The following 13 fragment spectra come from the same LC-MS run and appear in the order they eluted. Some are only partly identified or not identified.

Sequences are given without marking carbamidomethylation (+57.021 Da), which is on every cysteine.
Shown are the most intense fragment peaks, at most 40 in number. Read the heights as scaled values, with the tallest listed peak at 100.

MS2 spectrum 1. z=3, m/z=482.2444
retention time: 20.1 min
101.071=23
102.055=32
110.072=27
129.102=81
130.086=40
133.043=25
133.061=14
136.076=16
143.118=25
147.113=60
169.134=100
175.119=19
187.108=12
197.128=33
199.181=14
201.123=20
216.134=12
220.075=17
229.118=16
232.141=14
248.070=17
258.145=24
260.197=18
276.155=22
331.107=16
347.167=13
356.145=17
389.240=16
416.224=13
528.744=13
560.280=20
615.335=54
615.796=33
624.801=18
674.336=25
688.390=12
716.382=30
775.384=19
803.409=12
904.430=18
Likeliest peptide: PVESKEEEQIEK
Match confidence: 99%
Elemental formula: C61H101N15O25; Calculated mass: 1443.7093 Da; Error: +1.4 ppm; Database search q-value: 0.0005; Residues whose order the peaks leave open: S4-K5, E7-Q9
Fragment ions: immonium Q = 101.07, immonium E = 102.06, y1-H2O = 129.10, y1-NH3 = 130.09, y1 = 147.11, a2 = 169.13, b2 = 197.13, VE-CO internal = 201.12, SK internal = 216.13, VE internal = 229.12, y2-H2O = 258.15, y2 = 276.16, y3 = 389.24, b9++ = 528.74, y9++ = 560.28, y10-H2O++ = 615.80, y10++ = 624.80, y11++ = 674.34, y6 = 775.38, y7 = 904.43

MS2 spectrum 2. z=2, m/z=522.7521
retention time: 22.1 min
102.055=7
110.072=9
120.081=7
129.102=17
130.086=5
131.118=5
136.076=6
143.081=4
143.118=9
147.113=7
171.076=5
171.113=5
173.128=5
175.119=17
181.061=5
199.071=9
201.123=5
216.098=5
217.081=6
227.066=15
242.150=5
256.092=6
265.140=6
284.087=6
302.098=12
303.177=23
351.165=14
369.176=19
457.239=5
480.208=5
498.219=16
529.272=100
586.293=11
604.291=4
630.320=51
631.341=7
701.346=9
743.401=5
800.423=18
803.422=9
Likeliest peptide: EDGLTPEQR
Match confidence: 99%
Elemental formula: C42H69N13O18; Calculated mass: 1043.4884 Da; Error: +1.2 ppm; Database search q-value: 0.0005; Residues whose order the peaks leave open: E1-D2, P6-E7
Fragment ions: a1 = 102.06, GL-CO internal = 143.12, GL internal = 171.11, y1 = 175.12, a2 = 217.08, b2-H2O = 227.07, y4++ = 265.14, b3-H2O = 284.09, b3 = 302.10, y2 = 303.18, b5-H2O = 498.22, y4 = 529.27, y5 = 630.32, y6 = 743.40, y7 = 800.42

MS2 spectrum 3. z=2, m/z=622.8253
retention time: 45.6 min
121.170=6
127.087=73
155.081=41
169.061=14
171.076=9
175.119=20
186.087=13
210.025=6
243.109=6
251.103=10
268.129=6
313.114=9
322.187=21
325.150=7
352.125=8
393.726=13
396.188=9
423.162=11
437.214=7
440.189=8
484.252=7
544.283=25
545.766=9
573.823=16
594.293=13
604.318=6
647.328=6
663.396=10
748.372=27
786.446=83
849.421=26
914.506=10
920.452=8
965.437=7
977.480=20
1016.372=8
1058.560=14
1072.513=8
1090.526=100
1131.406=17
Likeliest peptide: GQGSGAPGSLASVR at M+1
Match confidence: 90%
Elemental formula: C50H86N18O19; Calculated mass: 1242.6317 Da; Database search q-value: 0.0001; Residues whose order the peaks leave open: G1-Q2, G5-A6, P7-V13
Fragment ions: b2-NH3 = 169.06, y1 = 175.12, b2 = 186.09, b3 = 243.11, b4-NH3 = 313.11, y8++ = 393.73, b6-H2O = 440.19, y8 = 786.45, y10 = 914.51, y12 = 1058.56

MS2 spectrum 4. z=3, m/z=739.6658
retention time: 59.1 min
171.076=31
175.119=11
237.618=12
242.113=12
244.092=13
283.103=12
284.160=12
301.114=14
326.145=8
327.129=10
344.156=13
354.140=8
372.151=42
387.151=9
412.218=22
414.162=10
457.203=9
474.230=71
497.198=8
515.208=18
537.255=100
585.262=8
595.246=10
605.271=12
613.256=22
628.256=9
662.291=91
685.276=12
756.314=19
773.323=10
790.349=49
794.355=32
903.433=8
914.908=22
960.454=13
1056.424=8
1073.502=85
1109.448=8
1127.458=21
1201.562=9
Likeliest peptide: unknown

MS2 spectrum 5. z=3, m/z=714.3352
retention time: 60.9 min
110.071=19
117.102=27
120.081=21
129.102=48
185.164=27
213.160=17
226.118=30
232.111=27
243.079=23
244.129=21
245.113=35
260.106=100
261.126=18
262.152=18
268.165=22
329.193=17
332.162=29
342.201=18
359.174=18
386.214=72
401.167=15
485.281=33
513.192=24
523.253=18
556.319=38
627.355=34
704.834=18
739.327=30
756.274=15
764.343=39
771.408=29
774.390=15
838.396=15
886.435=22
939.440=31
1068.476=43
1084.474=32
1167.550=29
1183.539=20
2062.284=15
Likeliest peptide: IVEAAEPGEGGDGADGSAAVGPGR at M+2
Match confidence: 90%
Elemental formula: C87H139N27O36; Calculated mass: 2137.9876 Da; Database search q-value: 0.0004; Residues whose order the peaks leave open: I1-V2, A4-A14, G16-S17, P22-R24
Fragment ions: a2 = 185.16, b2 = 213.16, y3 = 329.19, b3 = 342.20, y4 = 386.21, EAAE internal = 401.17, y5 = 485.28, PGEGGD internal = 513.19, y6 = 556.32, y7 = 627.36, y9 = 771.41, y10 = 886.44

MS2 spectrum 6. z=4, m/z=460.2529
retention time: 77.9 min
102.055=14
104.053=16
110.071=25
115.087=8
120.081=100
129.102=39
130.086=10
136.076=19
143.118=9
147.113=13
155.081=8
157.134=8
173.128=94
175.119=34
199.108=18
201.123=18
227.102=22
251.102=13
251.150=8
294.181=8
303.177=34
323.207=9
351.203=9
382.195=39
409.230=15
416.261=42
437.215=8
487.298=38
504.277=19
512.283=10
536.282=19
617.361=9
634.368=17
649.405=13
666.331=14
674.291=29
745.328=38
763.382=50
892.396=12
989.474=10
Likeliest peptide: SIGLKPGPVPEPGAEPHR
Match confidence: 90%
Elemental formula: C82H132N24O24; Calculated mass: 1836.9846 Da; Error: -1.2 ppm; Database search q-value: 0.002; Residues whose order the peaks leave open: S1-I2, G3-V9, P10-E11, G13-E15, P16-H17
Fragment ions: immonium E = 102.06, immonium H = 110.07, a2 = 173.13, y1 = 175.12, b2 = 201.12, PVP internal = 294.18, PGPV internal = 351.20, y7++ = 382.20, y3 = 409.23, b9-H2O++ = 416.26, y6 = 666.33, y7 = 763.38, y9 = 989.47

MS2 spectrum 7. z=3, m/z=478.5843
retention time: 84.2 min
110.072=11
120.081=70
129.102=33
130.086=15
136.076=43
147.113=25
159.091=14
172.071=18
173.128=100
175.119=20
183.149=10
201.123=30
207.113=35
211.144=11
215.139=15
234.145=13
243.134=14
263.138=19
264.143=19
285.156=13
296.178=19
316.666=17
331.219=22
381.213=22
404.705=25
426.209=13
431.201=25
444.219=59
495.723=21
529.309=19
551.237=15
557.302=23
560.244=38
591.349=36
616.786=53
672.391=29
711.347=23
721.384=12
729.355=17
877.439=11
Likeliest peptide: RAESLN[+0.9840]GNPLFSK
Match confidence: 95%
Elemental formula: C62H100N18O21; Calculated mass: 1432.7310 Da; Error: +0.0 ppm; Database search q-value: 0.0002; Residues whose order the peaks leave open: R1-S4, N6-G7, P9-L10
Fragment ions: immonium F = 120.08, y1-H2O = 129.10, y1-NH3 = 130.09, y1 = 147.11, y2 = 234.15, y5++ = 296.18, y3 = 381.21, b4-H2O = 426.21, b4 = 444.22, a5 = 529.31, b5 = 557.30, y5 = 591.35, b7-H2O = 711.35, b7 = 729.36, y8 = 877.44

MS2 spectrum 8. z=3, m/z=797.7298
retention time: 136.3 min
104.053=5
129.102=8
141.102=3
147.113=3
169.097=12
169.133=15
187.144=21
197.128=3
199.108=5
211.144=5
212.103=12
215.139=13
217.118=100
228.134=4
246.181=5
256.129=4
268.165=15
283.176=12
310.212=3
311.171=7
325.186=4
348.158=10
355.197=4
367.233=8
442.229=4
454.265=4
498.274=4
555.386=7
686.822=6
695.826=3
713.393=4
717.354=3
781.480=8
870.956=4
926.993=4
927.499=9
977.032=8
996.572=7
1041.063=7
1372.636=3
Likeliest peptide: TITSQWKEEDATLSSPAVVMPT
Match confidence: 60%
Fragment ions: immonium M = 104.05, PA-CO internal = 141.10, PA internal = 169.10, a2 = 187.14, b2-H2O = 197.13, y2-H2O = 199.11, b2 = 215.14, y2 = 217.12, SPA internal = 256.13, PAV internal = 268.17, y3 = 348.16, SPAV internal = 355.20, PAVV internal = 367.23, PAVVM internal = 498.27, b12-H2O++ = 686.82, b12++ = 695.83, b6 = 717.35, b12-H2O = 1372.64

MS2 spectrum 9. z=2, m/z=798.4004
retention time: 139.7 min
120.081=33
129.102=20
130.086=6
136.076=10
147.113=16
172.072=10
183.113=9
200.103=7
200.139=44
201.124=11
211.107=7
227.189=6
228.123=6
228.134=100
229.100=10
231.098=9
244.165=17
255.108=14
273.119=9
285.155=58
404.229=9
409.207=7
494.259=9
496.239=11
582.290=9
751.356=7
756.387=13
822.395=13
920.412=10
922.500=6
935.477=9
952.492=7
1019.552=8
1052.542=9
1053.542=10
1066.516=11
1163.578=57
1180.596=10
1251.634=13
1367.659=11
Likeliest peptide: NLGFPMLAQESYPK at M+1
Match confidence: 99%
Elemental formula: C73H111N17O21S; Calculated mass: 1593.7861 Da; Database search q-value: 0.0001; Residues whose order the peaks leave open: N1-L2, Q9-E10, S11-Y12
Fragment ions: immonium F = 120.08, y1-H2O = 129.10, y1-NH3 = 130.09, immonium Y = 136.08, y1 = 147.11, AQ internal = 200.10, a2 = 200.14, b2-NH3 = 211.11, b2 = 228.13, PM internal = 229.10, y2 = 244.17, b3 = 285.16, y4 = 494.26, y10++ = 582.29, y6 = 751.36, y7 = 822.40, y8 = 935.48, y9 = 1066.52, y10 = 1163.58, y12 = 1367.66

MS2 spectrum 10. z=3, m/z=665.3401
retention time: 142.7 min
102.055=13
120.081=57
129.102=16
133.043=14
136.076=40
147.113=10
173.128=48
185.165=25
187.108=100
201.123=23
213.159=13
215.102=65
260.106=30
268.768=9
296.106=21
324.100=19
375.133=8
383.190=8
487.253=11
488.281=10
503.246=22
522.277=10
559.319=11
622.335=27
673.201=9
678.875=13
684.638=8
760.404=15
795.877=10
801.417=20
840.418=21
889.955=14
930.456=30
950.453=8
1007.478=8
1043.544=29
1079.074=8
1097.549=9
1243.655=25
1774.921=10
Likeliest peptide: DVVCYLSLLETGRPQDK at M+1
Match confidence: 99%
Elemental formula: C86H141N23O29S; Calculated mass: 1991.9986 Da; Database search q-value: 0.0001; Residues whose order the peaks leave open: D1-V2, S7-L8, T11-R13, P14-D16
Fragment ions: immonium E = 102.06, y1-H2O = 129.10, immonium C(cam) = 133.04, immonium Y = 136.08, y1 = 147.11, LS-CO internal = 173.13, a2 = 187.11, LS internal = 201.12, b2 = 215.10, VC internal = 260.11, CY-CO internal = 296.11, CY internal = 324.10, y4 = 487.25, y9++ = 522.28, y11++ = 622.34, y12++ = 678.88, y13++ = 760.40, y7 = 801.42, y14++ = 840.42, y15++ = 889.96, y8 = 930.46, b8 = 950.45, y9 = 1043.54, y11 = 1243.66

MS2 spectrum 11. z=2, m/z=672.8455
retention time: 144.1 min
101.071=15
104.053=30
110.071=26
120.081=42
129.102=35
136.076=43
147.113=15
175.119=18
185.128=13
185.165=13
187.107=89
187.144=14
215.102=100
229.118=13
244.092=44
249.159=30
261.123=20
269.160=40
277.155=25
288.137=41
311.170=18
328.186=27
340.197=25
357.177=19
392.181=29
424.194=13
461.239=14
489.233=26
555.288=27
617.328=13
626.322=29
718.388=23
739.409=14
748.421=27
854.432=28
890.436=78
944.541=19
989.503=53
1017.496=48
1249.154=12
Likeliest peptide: DVIYDIASQAHL
Match confidence: 99%
Elemental formula: C60H93N15O20; Calculated mass: 1343.6721 Da; Error: +3.2 ppm; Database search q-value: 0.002; Residues whose order the peaks leave open: D1-V2, S8-Q9, H11-L12
Fragment ions: immonium Q = 101.07, immonium H = 110.07, immonium Y = 136.08, IA internal = 185.13, a2 = 187.11, b2 = 215.10, DI internal = 229.12, IY-CO internal = 249.16, y2 = 269.16, IY internal = 277.16, b3 = 328.19, y3 = 340.20, IYD internal = 392.18, SQAH internal = 424.19, y5 = 555.29, y6 = 626.32, y7 = 739.41, y8 = 854.43, y9 = 1017.50

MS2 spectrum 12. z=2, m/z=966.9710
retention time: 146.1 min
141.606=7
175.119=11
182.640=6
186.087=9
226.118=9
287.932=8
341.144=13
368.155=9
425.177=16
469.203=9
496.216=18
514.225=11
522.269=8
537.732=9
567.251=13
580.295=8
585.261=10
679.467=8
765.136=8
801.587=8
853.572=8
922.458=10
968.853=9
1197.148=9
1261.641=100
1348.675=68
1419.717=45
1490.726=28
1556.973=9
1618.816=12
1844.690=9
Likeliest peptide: GAGEGAAASPELSALEEAFR
Match confidence: 90%
Elemental formula: C82H129N23O31; Calculated mass: 1931.9225 Da; Error: +2.6 ppm; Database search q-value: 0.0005; Residues whose order the peaks leave open: G1-G3, G5-A7, P10-L12, S13-E16, E17-F19
Fragment ions: y1 = 175.12, b3 = 186.09, b6-H2O = 425.18, b7-H2O = 496.22, b7 = 514.23, y4 = 522.27, b8-H2O = 567.25, b8 = 585.26, y8 = 922.46, y11 = 1261.64, y12 = 1348.68, y13 = 1419.72, y16 = 1618.82

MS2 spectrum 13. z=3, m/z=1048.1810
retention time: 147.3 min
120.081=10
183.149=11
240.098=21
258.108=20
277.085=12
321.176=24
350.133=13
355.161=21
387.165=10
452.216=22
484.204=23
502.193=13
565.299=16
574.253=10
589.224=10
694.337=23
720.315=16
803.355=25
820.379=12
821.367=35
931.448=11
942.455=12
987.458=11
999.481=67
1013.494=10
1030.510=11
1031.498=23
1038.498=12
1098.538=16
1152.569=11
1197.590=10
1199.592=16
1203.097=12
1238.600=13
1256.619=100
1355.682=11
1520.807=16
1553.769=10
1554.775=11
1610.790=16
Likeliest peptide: EQFDSLTPLP[+15.9949]EQEGPTVGTVGTFELMSSK at M+2
Match confidence: 75%
Could also be: EQFDSLTPLPEQEGP[+15.9949]TVGTVGTFELMSSK at M+2 15%
Fragment ions, taking the likeliest candidate: immonium F = 120.08, b2-H2O = 240.10, b2 = 258.11, y3 = 321.18, FDS internal = 350.13, b3-H2O = 387.17, y4 = 452.22, b4-H2O = 502.19, y5 = 565.30, b5-H2O = 589.22, y6 = 694.34, b6 = 720.32, b7-H2O = 803.36, b7 = 821.37, y8 = 942.46, y9 = 999.48, b9-H2O = 1013.49, b9 = 1031.50, y10 = 1098.54, y11 = 1199.59, y12-H2O = 1238.60, y12 = 1256.62, y13 = 1355.68, y15 = 1553.77, y15 isotope = 1554.78, y16 = 1610.79

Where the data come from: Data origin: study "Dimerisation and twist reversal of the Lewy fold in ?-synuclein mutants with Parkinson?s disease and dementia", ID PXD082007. Sampled organism(s): Homo sapiens. Recorded for this sample: material: brain; extract: sarkosyl-insoluble fraction; clinical group: Parkinson's disease; method: label-free LC-MS/MS, Q Exactive Plus. Peptides were produced with trypsin as the protease. Fragmentation was carried out by HCD.